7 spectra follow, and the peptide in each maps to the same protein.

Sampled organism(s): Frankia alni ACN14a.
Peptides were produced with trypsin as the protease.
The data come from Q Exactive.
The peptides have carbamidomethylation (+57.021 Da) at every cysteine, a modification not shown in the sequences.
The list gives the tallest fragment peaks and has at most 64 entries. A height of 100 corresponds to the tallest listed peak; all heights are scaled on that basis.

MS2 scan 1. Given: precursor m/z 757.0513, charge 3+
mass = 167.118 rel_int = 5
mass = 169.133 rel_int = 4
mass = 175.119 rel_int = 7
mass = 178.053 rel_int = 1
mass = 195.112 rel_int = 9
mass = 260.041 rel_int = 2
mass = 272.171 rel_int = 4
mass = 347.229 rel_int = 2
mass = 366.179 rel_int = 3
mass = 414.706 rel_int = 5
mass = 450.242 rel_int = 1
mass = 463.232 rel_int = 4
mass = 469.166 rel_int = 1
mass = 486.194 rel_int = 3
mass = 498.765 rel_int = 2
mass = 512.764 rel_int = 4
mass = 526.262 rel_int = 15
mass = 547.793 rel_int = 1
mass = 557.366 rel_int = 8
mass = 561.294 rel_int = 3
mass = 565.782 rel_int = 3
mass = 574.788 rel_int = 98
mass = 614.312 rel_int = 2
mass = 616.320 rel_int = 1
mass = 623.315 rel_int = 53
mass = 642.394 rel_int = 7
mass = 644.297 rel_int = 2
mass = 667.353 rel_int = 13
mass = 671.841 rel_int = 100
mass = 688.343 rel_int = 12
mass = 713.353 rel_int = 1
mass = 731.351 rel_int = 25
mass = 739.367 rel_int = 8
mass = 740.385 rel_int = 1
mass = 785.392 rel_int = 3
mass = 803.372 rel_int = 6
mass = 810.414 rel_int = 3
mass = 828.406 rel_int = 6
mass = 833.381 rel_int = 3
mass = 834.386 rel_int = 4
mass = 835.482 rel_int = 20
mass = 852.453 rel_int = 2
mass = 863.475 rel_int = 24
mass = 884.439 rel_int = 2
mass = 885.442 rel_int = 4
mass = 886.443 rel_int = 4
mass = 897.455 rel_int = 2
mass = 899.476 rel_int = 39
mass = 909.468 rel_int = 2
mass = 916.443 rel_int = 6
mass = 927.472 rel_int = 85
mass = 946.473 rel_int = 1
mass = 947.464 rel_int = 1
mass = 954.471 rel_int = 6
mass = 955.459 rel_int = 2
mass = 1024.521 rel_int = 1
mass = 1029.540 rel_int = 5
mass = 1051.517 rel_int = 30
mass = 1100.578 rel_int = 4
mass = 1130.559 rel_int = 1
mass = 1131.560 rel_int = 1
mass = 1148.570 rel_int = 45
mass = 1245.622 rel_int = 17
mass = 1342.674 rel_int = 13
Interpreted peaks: y1 at 175.119, y7 at 739.367, y8 at 810.414, y10 at 954.471, y11 at 1051.517, y11²⁺ at 526.262, y12 at 1148.570, y12²⁺ at 574.788, y13 at 1245.622, y13²⁺ at 623.315, y14 at 1342.674, y14²⁺ at 671.841, b6 at 616.320, b7 at 731.351, b7²⁺ at 366.179, b8 at 828.406, b8²⁺ at 414.706, b9 at 927.472, b10 at 1024.521, b10²⁺ at 512.764, b11²⁺ at 561.294, y12-H2O at 1130.559, y12-H2O²⁺ at 565.782, y13-H2O²⁺ at 614.312, b7-CH4SO at 667.353, b9-CH4SO at 863.475, b9-H2O at 909.468, a9 at 899.476, internal PP-CO at 167.118, internal PP at 195.112, y12-H2O 13C at 1131.560
Proposed peptide: GRVVGM(+15.99)DPVPPPPGSASSFAATR
Confidence: 0.99

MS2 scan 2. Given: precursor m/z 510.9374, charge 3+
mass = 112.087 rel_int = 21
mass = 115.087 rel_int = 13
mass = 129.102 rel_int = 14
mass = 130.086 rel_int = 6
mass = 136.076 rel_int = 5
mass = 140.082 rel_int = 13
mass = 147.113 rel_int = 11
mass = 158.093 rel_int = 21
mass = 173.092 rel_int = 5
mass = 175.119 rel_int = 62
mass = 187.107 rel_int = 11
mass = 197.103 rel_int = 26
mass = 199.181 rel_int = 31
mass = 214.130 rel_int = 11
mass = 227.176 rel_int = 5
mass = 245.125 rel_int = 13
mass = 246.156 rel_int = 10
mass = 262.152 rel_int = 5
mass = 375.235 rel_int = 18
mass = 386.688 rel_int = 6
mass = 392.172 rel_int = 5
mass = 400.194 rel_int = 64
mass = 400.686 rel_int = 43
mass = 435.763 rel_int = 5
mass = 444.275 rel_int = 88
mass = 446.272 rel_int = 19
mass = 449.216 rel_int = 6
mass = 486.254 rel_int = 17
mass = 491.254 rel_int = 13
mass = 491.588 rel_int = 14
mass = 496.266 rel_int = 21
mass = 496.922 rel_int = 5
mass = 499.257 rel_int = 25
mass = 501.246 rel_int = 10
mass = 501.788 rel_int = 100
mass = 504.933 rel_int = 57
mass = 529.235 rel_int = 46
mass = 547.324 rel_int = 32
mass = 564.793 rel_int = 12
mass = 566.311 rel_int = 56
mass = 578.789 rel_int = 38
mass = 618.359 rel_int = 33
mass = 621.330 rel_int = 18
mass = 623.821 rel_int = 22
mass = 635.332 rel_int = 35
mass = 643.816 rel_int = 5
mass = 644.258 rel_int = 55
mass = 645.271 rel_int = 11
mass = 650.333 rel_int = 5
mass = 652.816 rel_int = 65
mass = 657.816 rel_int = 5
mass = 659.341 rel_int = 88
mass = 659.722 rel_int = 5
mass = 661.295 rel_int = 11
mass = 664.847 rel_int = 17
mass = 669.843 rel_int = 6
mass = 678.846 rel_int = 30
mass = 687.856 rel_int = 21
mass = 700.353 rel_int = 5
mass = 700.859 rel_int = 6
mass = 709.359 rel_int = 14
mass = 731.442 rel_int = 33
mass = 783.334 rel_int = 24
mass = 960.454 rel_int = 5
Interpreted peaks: y1 at 175.119, y2 at 262.152, y3 at 375.235, y4 at 446.272, y5 at 547.324, y6 at 618.359, y7 at 731.442, y8²⁺ at 444.275, y9²⁺ at 501.788, y10²⁺ at 566.311, y11²⁺ at 623.821, y12²⁺ at 659.341, b2 at 214.130, b4 at 400.194, b5 at 529.235, b6 at 644.258, b7²⁺ at 400.686, b11²⁺ at 578.789, b12²⁺ at 635.332, b13²⁺ at 678.846, y1-NH3 at 158.093, y2-NH3 at 245.125, y8-NH3²⁺ at 435.763, y12-H2O²⁺ at 650.333, b2-NH3 at 197.103, b7-NH3 at 783.334, b7-NH3²⁺ at 392.172, b13-H2O²⁺ at 669.843, parent-H2O³⁺ at 504.933, internal AT at 173.092, Imm-R-NH3 at 112.087
Proposed peptide: GRADEDRLATALSR
Confidence: 0.99

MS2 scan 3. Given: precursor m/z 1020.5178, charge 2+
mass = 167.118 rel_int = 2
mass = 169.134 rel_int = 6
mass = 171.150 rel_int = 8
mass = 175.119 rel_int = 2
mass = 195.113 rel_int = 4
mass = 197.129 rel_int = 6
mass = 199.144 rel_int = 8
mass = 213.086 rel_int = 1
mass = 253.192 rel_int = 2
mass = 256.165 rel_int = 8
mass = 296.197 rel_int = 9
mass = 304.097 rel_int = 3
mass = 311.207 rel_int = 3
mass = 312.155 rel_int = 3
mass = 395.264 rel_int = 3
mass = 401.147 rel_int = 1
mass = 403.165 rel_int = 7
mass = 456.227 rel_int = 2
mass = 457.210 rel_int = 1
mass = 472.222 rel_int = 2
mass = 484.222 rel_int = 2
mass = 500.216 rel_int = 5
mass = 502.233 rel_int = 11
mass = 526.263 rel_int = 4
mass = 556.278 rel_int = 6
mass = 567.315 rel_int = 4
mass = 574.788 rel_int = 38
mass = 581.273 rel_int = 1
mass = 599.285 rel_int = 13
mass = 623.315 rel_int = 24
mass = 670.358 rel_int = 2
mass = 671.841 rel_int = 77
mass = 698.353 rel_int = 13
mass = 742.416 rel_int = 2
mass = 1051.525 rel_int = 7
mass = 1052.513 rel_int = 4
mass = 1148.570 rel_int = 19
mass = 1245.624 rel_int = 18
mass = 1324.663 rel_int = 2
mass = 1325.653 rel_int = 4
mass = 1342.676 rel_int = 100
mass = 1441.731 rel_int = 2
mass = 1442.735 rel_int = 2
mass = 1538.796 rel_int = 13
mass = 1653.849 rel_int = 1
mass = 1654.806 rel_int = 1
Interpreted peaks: y1 at 175.119, y11 at 1051.525, y11²⁺ at 526.263, y12 at 1148.570, y12²⁺ at 574.788, y13 at 1245.624, y13²⁺ at 623.315, y14 at 1342.676, y14²⁺ at 671.841, y15 at 1441.731, y16 at 1538.796, b2 at 199.144, b3 at 256.165, b5 at 502.233, b6 at 599.285, b7 at 698.353, y14-H2O at 1324.663, y14-NH3 at 1325.653, b5-H2O at 484.222, b6-H2O at 581.273, a2 at 171.150, a7 at 670.358, internal PP-CO at 167.118, internal PV-CO at 169.134, internal PP at 195.113, internal PV at 197.129, internal DP at 213.086, internal GMD at 304.097, internal DPV at 312.155, internal GMDP at 401.147, internal VGMD at 403.165, y15 13C at 1442.735
Proposed peptide: VVGMDPVPPPPGSASSFAATR
Confidence: 0.99

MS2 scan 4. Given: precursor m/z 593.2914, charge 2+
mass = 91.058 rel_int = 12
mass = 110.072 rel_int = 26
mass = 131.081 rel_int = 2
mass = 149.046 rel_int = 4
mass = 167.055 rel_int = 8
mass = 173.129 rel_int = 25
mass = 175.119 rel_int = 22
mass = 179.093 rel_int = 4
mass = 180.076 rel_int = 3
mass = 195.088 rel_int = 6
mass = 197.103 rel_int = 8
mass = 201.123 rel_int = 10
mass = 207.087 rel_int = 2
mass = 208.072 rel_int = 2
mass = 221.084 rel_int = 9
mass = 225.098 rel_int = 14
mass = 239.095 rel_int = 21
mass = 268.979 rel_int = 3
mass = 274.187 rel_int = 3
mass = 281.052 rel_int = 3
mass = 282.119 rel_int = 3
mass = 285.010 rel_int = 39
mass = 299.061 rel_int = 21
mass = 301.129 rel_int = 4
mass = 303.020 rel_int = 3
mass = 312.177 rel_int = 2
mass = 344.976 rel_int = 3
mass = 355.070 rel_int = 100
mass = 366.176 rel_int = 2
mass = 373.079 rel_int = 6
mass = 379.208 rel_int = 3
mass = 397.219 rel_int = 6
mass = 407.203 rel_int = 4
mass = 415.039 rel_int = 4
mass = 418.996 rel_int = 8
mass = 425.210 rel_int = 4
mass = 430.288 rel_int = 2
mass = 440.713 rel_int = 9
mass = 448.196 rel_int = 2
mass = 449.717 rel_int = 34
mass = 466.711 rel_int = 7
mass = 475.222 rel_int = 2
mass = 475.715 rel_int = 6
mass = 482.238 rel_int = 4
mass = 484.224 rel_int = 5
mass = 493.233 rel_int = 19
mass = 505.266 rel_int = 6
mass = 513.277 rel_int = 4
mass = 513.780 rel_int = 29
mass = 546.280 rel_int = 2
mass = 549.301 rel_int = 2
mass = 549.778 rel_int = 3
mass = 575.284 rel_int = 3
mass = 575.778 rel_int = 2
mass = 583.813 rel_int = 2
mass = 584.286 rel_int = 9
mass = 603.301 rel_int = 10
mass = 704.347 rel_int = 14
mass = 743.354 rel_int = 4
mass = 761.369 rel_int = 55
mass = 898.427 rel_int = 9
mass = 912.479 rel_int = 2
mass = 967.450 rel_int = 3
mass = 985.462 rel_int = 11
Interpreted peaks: y1 at 175.119, y2 at 312.177, y4 at 546.280, y5 at 603.301, y6 at 704.347, y7 at 761.369, y8 at 898.427, y8²⁺ at 449.717, y9 at 985.462, y9²⁺ at 493.233, y10²⁺ at 549.778, b2 at 201.123, b4 at 425.210, b5 at 482.238, y7-H2O at 743.354, y8-H2O²⁺ at 440.713, y9-H2O at 967.450, y9-H2O²⁺ at 484.224, b4-H2O at 407.203, a2 at 173.129, a4 at 397.219, parent-H2O²⁺ at 584.286, internal HG at 195.088, internal SH-CO at 197.103, internal SH-H2O at 207.087, internal SH at 225.098, internal SHG at 282.119, Imm-H at 110.072
Proposed peptide: SLSHGTGSFHR
Confidence: 0.99

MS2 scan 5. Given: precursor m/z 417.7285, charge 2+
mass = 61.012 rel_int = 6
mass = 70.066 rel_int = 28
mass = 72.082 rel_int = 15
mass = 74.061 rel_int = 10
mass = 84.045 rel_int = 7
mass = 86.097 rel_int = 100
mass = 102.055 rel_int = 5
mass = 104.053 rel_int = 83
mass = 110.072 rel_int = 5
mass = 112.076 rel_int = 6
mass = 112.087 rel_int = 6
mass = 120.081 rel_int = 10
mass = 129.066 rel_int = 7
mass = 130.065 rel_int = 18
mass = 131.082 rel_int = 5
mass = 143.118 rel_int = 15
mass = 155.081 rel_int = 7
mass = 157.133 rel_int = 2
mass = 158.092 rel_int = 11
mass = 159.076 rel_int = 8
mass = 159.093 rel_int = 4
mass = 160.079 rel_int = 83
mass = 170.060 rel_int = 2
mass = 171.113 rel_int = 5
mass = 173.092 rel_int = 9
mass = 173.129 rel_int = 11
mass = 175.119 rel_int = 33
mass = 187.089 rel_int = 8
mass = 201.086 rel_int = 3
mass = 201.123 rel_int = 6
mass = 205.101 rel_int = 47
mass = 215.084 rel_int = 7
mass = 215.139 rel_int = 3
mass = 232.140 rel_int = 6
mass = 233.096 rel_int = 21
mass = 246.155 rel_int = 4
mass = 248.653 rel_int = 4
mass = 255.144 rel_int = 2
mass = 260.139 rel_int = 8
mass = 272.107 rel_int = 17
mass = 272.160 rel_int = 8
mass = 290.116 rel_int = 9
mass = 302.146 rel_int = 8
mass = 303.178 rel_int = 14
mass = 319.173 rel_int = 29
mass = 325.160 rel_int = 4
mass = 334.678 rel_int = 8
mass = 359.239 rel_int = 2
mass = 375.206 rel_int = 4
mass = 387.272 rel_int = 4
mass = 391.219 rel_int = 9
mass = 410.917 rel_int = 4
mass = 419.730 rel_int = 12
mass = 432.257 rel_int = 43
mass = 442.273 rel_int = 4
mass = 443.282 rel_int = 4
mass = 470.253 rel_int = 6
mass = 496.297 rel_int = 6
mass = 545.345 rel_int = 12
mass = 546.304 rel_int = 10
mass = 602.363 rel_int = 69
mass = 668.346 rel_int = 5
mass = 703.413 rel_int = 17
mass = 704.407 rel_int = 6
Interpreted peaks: y1 at 175.119, y2 at 232.140, y3 at 319.173, y4 at 432.257, y5 at 545.345, y6 at 602.363, y7 at 703.413, b2 at 233.096, b3 at 290.116, y1-NH3 at 158.092, y3-NH3 at 302.146, b2-H2O at 215.084, b3-H2O at 272.107, a2 at 205.101, internal TG-CO at 131.082, internal GL-CO at 143.118, internal TG at 159.076, internal GL at 171.113, internal LS-CO at 173.129, internal LS at 201.123, internal TGL at 272.160, Imm-T at 74.061, Imm-L/I at 86.097, Imm-M at 104.053, Imm-R-NH3 at 112.087
Proposed peptide: MTGLLSGR
Confidence: 0.99

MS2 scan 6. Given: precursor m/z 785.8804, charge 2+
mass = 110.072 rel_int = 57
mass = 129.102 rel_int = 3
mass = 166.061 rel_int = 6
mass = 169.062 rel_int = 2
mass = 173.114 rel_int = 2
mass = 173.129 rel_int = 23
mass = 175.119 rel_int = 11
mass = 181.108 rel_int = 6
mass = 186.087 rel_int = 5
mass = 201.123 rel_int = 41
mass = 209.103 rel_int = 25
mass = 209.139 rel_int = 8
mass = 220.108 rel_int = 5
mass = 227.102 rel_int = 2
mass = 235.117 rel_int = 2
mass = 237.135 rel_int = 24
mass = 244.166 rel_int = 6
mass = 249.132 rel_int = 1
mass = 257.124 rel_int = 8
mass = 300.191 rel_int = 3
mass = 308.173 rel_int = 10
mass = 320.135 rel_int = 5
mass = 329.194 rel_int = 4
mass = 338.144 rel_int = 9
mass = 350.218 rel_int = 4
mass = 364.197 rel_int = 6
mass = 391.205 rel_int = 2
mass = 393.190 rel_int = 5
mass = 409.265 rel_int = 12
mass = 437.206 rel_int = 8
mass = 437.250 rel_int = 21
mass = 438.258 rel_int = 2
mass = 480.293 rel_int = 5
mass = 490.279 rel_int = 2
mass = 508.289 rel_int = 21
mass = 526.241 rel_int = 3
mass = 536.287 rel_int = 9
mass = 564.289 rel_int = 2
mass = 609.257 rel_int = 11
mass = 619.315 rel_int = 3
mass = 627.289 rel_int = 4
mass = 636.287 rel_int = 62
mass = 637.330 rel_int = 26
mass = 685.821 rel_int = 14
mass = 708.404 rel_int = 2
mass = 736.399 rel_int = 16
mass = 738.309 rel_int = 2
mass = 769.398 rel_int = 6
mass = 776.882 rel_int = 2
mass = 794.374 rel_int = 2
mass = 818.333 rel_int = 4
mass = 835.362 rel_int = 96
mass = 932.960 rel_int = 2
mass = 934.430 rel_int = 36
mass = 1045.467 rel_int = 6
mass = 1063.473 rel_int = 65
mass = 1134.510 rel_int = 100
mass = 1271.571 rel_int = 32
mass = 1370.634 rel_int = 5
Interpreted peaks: y1 at 175.119, y3 at 393.190, y6 at 738.309, y7 at 835.362, y8 at 934.430, y9 at 1063.473, y10 at 1134.510, y11 at 1271.571, y11²⁺ at 636.287, y12 at 1370.634, y12²⁺ at 685.821, b2 at 201.123, b3 at 300.191, b4 at 437.250, b5 at 508.289, b6 at 637.330, b7 at 736.399, y7-NH3 at 818.333, y9-H2O at 1045.467, y11-H2O²⁺ at 627.289, b5-H2O at 490.279, b6-H2O at 619.315, a2 at 173.129, a5 at 480.293, a7 at 708.404, parent-H2O²⁺ at 776.882, internal HA-CO at 181.108, internal HA at 209.103, internal VH-CO at 209.139, internal PE at 227.102, internal VH at 237.135, internal VHA at 308.173, internal HAE-H2O at 320.135, internal HAE at 338.144, Imm-H at 110.072
Proposed peptide: TVVHAEVPESEMSR
Confidence: 0.99

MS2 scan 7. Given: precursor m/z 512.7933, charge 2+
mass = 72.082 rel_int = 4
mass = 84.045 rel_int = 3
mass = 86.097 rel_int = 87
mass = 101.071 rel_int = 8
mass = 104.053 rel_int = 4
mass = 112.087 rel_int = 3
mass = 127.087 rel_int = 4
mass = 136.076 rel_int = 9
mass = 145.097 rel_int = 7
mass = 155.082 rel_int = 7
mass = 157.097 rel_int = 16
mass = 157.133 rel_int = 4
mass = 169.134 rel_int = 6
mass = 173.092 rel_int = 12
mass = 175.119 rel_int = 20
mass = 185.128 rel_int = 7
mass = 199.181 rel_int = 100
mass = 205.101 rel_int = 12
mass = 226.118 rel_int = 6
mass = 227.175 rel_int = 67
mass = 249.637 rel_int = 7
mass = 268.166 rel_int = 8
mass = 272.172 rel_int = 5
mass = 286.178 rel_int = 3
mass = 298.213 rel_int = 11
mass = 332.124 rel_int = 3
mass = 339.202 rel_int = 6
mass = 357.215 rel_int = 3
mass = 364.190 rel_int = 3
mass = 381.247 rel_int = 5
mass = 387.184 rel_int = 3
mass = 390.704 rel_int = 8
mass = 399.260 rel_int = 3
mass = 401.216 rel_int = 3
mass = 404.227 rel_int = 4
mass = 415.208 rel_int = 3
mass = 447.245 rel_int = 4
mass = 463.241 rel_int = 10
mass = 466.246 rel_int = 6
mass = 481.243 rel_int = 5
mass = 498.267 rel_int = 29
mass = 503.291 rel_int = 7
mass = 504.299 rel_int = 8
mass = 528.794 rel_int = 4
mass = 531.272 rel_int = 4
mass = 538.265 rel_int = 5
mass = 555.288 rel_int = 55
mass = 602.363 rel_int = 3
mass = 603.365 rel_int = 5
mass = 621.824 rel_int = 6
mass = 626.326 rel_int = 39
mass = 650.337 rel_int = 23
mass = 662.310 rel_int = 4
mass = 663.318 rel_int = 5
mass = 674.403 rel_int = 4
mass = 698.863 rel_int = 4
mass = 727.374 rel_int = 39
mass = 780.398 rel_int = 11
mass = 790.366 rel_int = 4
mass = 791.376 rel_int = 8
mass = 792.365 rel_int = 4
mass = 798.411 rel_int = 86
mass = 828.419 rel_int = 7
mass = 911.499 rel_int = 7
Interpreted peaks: y1 at 175.119, y3 at 401.216, y4 at 498.267, y5 at 555.288, y6 at 626.326, y7 at 727.374, y7²⁺ at 364.190, y8 at 798.411, y9 at 911.499, b2 at 227.175, b3 at 298.213, b4 at 399.260, y4-NH3 at 481.243, y5-NH3 at 538.265, y8-H2O at 780.398, y8-H2O²⁺ at 390.704, y9-H2O²⁺ at 447.245, b4-H2O at 381.247, a2 at 199.181, internal GP-CO at 127.087, internal AT-CO at 145.097, internal GP at 155.082, internal LA-CO at 157.133, internal AT at 173.092, internal LA at 185.128, internal AGP at 226.118, internal LAT-H2O at 268.166, internal LAT at 286.178, internal LATA at 357.215, Imm-E-H2O at 84.045, Imm-L/I at 86.097, Imm-R-NH3 at 112.087
Proposed peptide: LLATAGPPER
Confidence: 0.99

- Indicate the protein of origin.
  Elongation factor G (FRAAL2131, Q0RNV6).

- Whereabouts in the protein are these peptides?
  LLATAGPPER (15-24), MTGLLSGR (162-169), GRADEDRLATALSR (454-467), GRVVGMDPVPPPPGSASSFAATR (666-688), VVGMDPVPPPPGSASSFAATR (668-688), TVVHAEVPESEMSR (689-702), SLSHGTGSFHR (709-719).

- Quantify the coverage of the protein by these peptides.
  Out of 737 residues, 80; that is 11%.